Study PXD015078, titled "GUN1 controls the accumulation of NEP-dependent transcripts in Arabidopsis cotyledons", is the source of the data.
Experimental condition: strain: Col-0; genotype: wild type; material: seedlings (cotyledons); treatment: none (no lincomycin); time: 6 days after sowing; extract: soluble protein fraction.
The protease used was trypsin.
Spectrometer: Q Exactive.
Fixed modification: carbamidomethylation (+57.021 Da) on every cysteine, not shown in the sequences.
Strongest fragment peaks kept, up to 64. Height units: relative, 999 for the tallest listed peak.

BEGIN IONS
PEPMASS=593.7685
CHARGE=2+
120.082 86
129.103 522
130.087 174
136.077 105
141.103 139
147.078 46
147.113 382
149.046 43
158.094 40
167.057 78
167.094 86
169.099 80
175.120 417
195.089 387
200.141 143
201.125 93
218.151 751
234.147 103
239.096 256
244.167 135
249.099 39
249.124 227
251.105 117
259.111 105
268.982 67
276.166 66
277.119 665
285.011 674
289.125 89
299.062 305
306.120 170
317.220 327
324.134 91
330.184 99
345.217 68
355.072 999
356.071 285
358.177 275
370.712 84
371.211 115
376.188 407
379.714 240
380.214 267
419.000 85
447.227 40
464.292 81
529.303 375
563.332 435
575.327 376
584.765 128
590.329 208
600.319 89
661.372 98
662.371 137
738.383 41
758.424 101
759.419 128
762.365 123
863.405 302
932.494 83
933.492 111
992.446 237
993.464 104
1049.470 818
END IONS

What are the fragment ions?
y9 (1049.470) | y1 (175.120) | b2 (195.089) | y7 (863.405) | y3-NH3 (358.177) | y8 (992.446) | b3-H2O (306.120) | parent-H2O²⁺ (584.765) | y6 (762.365) | b3 (324.134) | a2 (167.094) | y1-NH3 (158.094)

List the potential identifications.
HGETSWNAER, very strong, 99%

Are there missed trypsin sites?
No missed sites.

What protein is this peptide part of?
Phosphoglycerate mutase-like protein 4 (At3g50520, Q9SCS3), residues 21 to 30.

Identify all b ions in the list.
b2 and b3.